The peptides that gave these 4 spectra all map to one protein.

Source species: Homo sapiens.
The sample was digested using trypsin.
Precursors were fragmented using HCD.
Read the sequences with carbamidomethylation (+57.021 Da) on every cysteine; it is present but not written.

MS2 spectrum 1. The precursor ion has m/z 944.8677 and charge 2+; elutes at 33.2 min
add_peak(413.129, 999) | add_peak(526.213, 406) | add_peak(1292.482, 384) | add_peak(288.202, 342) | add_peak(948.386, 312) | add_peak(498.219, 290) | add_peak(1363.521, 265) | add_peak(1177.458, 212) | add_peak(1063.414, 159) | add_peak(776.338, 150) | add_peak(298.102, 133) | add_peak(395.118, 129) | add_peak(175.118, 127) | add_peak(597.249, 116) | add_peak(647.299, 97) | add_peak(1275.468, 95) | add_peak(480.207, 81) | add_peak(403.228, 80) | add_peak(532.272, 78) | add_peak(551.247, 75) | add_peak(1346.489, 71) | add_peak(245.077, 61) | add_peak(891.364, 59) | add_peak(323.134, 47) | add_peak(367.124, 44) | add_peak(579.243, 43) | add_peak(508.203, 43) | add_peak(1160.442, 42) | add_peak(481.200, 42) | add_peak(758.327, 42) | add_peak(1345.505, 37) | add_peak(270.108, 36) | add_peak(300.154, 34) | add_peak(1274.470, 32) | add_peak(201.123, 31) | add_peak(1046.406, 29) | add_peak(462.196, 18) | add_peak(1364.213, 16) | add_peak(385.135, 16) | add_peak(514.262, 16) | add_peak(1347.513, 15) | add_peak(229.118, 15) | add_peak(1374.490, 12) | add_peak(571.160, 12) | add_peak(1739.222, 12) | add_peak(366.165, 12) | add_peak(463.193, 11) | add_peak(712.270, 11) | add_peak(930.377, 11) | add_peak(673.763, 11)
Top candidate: [-17.0265]-QGEDLADNDGDEDEDIR
Match probability: 0.99
Ions assigned:
| m/z | ion |
|---|---|
| 175.118 | y1 |
| 201.123 | internal DL-CO |
| 229.118 | internal DL |
| 245.077 | internal ED |
| 270.108 | a3 |
| 288.202 | y2 |
| 298.102 | b3 |
| 300.154 | internal DLA |
| 385.135 | a4 |
| 395.118 | b4-H2O |
| 403.228 | y3 |
| 413.129 | b4 |
| 498.219 | a5 |
| 508.203 | b5-H2O |
| 514.262 | y4-H2O |
| 526.213 | b5 |
| 532.272 | y4 |
| 579.243 | b6-H2O |
| 597.249 | b6 |
| 647.299 | y5 |
| 712.270 | b7 |
| 758.327 | y6-H2O |
| 776.338 | y6 |
| 891.364 | y7 |
| 930.377 | y8-H2O |
| 948.386 | y8 |
| 1063.414 | y9 |
| 1177.458 | y10 |
| 1274.470 | y11-H2O |
| 1275.468 | y11-NH3 |
| 1292.482 | y11 |
| 1345.505 | y12-H2O |
| 1346.489 | y12-NH3 |
| 1363.521 | y12 |

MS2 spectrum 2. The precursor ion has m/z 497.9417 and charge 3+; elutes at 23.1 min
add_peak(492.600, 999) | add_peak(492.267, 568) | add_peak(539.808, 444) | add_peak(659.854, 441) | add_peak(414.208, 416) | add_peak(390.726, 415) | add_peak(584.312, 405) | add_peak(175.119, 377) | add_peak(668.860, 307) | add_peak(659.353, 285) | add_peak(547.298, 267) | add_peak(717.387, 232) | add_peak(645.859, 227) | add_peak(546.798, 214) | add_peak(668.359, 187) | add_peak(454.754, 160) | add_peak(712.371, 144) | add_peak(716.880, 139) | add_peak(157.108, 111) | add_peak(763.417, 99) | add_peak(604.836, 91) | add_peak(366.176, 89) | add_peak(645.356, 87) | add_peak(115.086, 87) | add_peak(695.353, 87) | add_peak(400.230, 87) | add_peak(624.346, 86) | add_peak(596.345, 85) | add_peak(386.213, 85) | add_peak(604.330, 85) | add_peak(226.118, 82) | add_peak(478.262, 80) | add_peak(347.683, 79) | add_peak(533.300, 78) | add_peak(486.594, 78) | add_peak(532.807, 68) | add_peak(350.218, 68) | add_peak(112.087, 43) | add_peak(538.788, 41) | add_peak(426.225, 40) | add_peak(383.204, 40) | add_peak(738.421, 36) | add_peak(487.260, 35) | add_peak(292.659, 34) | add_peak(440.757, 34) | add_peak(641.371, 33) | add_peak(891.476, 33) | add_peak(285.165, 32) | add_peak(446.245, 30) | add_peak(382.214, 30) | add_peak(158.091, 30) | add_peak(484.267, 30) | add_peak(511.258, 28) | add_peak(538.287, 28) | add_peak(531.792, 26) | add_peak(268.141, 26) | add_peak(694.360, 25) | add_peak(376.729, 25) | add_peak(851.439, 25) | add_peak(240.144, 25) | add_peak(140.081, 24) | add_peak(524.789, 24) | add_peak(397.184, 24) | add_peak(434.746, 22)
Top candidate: RQEPLRQPSPQR
Match probability: 0.99
Ions assigned:
| m/z | ion |
|---|---|
| 112.087 | imm R-NH3 |
| 157.108 | y1-H2O |
| 158.091 | y1-NH3 |
| 175.119 | y1 |
| 226.118 | internal QP |
| 268.141 | b2-NH3 |
| 285.165 | b2 |
| 292.659 | y5 2+ |
| 347.683 | y6-H2O 2+ |
| 382.214 | b6-NH3 2+ |
| 383.204 | y3-NH3 |
| 386.213 | a3 |
| 390.726 | b6 2+ |
| 397.184 | b3-NH3 |
| 400.230 | y3 |
| 414.208 | b3 |
| 426.225 | y7-NH3 2+ |
| 434.746 | y7 2+ |
| 446.245 | b7-NH3 2+ |
| 454.754 | b7 2+ |
| 487.260 | y4 |
| 492.267 | precursor-NH3 3+ |
| 492.600 | precursor-NH3 3+ iso1 |
| 511.258 | b4 |
| 538.287 | b9-NH3 2+ |
| 539.808 | y9 2+ |
| 546.798 | b9 2+ |
| 547.298 | b9 2+ iso1 |
| 584.312 | y5 |
| 604.330 | y10 2+ |
| 604.836 | y10 2+ iso1 |
| 624.346 | b5 |
| 659.353 | b11 2+ |
| 659.854 | b11 2+ iso1 |
| 668.359 | y11 2+ |
| 694.360 | y6-H2O |
| 695.353 | y6-NH3 |
| 712.371 | y6 |
| 763.417 | b6-NH3 |
| 851.439 | y7-NH3 |
| 891.476 | b7-NH3 |

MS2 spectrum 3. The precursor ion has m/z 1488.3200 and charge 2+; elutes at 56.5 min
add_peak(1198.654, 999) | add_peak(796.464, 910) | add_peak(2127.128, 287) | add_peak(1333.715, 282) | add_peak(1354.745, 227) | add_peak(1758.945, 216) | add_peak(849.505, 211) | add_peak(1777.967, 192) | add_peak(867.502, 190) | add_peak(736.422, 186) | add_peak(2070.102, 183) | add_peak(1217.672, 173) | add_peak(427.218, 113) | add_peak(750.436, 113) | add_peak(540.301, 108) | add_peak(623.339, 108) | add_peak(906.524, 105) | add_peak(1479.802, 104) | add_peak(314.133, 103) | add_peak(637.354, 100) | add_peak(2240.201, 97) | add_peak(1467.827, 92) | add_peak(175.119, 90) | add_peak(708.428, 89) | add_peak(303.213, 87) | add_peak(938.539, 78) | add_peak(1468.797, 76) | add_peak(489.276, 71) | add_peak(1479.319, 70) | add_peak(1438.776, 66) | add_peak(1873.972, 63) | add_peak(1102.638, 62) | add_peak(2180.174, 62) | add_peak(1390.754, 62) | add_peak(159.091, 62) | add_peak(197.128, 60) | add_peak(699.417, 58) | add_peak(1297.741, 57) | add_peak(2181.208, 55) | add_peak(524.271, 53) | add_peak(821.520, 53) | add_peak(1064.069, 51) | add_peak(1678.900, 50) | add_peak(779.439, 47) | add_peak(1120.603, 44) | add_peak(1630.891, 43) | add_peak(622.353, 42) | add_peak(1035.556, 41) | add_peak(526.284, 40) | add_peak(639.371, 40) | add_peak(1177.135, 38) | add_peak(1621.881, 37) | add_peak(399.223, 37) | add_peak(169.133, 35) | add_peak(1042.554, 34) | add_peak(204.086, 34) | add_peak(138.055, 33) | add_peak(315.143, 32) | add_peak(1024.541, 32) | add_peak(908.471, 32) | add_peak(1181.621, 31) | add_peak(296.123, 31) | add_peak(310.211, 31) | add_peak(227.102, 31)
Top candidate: VPLPSEILGPVDQYLGVPYAAPPIGEKR
Match probability: 0.99
Ions assigned:
| m/z | ion |
|---|---|
| 169.133 | a2 |
| 175.119 | y1 |
| 197.128 | b2 |
| 296.123 | internal PSE-H2O |
| 303.213 | y2 |
| 310.211 | b3 |
| 314.133 | internal PSE |
| 427.218 | internal LPSE |
| 489.276 | y4 |
| 524.271 | internal PLPSE |
| 540.301 | internal PSEIL |
| 622.353 | internal PPIGEK |
| 623.339 | b6 |
| 637.354 | internal PLPSEI |
| 699.417 | y6 |
| 708.428 | a7 |
| 736.422 | b7 |
| 779.439 | y7-NH3 |
| 796.464 | y7 |
| 849.505 | b8 |
| 867.502 | y8 |
| 906.524 | b9 |
| 938.539 | y9 |
| 1035.556 | y19 2+ |
| 1064.069 | y20 2+ |
| 1102.638 | b11 |
| 1120.603 | y21 2+ |
| 1177.135 | y22 2+ |
| 1181.621 | y11-NH3 |
| 1198.654 | y11 |
| 1217.672 | b12 |
| 1333.715 | y25 2+ |
| 1354.745 | y13 |
| 1438.776 | y27 2+ |
| 1467.827 | y14 |
| 1479.319 | precursor-H2O 2+ |
| 1479.802 | precursor-NH3 2+ |
| 1621.881 | b15 |
| 1630.891 | y15 |
| 1678.900 | b16 |
| 1758.945 | y16 |
| 1777.967 | b17 |
| 1873.972 | y17 |
| 2070.102 | y19 |
| 2127.128 | y20 |
| 2180.174 | b21 |
| 2240.201 | y21 |

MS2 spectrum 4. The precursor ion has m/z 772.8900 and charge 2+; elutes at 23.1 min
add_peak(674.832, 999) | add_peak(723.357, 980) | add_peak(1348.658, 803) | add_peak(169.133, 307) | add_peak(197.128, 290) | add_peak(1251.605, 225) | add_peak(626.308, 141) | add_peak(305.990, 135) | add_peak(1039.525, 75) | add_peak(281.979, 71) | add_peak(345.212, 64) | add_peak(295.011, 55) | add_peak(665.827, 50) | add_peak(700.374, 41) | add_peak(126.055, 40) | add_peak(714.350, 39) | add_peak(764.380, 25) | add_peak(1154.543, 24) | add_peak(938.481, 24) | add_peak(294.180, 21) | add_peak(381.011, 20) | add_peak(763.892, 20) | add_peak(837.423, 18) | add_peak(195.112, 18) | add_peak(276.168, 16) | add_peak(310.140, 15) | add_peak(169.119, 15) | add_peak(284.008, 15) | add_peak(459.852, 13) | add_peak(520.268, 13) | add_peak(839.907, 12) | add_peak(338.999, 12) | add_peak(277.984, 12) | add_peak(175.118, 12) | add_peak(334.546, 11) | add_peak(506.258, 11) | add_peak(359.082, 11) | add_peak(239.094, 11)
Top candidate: VPPPDTTHSSHITR
Match probability: 0.99
Ions assigned:
| m/z | ion |
|---|---|
| 169.133 | a2 |
| 175.118 | y1 |
| 195.112 | internal PP |
| 197.128 | b2 |
| 276.168 | y2 |
| 294.180 | b3 |
| 310.140 | internal PPD |
| 506.258 | b5 |
| 520.268 | y9 2+ |
| 626.308 | y11 2+ |
| 665.827 | y12-H2O 2+ |
| 674.832 | y12 2+ |
| 700.374 | y6 |
| 714.350 | y13-H2O 2+ |
| 723.357 | y13 2+ |
| 763.892 | precursor-H2O 2+ |
| 764.380 | precursor-NH3 2+ |
| 837.423 | y7 |
| 938.481 | y8 |
| 1039.525 | y9 |
| 1154.543 | y10 |
| 1251.605 | y11 |
| 1348.658 | y12 |

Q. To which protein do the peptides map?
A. Neuroligin-3 (NLGN3, Q9NZ94).

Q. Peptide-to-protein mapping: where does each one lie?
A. VPLPSEILGPVDQYLGVPYAAPPIGEKR (56-83), QGEDLADNDGDEDEDIR (179-195), VPPPDTTHSSHITR (647-660), RQEPLRQPSPQR (737-748).

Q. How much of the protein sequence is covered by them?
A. They cover 8% of the protein, 71 of its 848 residues.